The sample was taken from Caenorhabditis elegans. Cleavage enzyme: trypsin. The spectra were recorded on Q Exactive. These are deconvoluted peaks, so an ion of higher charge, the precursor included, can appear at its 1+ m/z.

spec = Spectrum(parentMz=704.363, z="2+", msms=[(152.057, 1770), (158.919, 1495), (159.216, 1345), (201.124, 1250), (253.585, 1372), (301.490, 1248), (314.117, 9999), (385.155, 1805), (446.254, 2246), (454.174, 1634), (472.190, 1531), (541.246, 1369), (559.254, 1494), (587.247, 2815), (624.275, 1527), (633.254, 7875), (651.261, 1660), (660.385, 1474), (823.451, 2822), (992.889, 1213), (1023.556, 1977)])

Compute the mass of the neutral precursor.
That works out to 1406.711 Da: (m/z − 1.00728) × 2.

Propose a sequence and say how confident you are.
[Gln->pyro-Glu]-QMAASLYTLGLEK (99%)

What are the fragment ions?
446.254 [y(4)], 660.385 [y(6) +TL], 823.451 [y(7) +Y], 1023.556 [y(9) +SL], 314.117 [b(3) +[Gln->pyro-Glu]-QMA], 385.155 [b(4) +A], 472.190 [b(5) +S], 454.174 [b(5)-18]

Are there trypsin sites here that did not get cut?
No missed cleavages.

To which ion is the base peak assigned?
The peak at m/z 314.117 belongs to b(3), i.e. the first 3 residues (QMA), charge 1+.

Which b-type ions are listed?
b3, b4 and b5.